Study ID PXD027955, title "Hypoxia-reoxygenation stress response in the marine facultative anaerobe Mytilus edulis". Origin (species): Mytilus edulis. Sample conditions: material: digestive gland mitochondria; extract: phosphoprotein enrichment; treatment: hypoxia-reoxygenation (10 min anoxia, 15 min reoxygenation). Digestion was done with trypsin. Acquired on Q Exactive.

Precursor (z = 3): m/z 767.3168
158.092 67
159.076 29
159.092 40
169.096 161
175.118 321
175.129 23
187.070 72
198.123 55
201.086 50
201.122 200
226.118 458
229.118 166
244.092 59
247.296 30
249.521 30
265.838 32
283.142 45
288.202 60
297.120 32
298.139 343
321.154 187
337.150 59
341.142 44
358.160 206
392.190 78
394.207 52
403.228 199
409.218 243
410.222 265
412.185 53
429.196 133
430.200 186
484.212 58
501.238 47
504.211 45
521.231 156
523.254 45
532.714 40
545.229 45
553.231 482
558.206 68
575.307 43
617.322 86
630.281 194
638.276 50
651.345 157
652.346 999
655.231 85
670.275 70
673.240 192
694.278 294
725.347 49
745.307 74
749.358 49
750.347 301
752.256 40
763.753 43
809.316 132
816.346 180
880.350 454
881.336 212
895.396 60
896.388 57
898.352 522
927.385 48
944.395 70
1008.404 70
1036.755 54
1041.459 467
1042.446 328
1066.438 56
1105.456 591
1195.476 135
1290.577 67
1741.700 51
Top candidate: GEGEGQDPQPAEPQADERM[+15.9949]DQ, probability 99%
Calculated monoisotopic mass: 2298.9295 Da | Precursor mass error: -0.4 ppm | Share of listed intensity explained: 43% | Bond coverage: 10 of 20 | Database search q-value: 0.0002 | Neutral mass: 2298.929 Da | Residues whose order the peaks leave open: G1-E2, E4-D7, P8-Q9, P10-A11, E17-Q21
Assignments: 694.278 is y5, 809.316 is y6, 880.350 is y7, 1008.404 is y8, 1105.456 is y9, 553.231 is y9++, 187.070 is b2, 244.092 is b3, 673.240 is b7, 898.352 is b9, 1066.438 is b11, 1195.476 is b12, 501.238 is y4-CH4SO, 630.281 is y5-CH4SO, 745.307 is y6-CH4SO, 816.346 is y7-CH4SO, 1041.459 is y9-CH4SO, 521.231 is y9-CH4SO++, 927.385 is y16-NH3++, 655.231 is b7-H2O, 159.076 is a2, 298.139 is int PAE, 341.142 is int QDP, 394.207 is int PQPA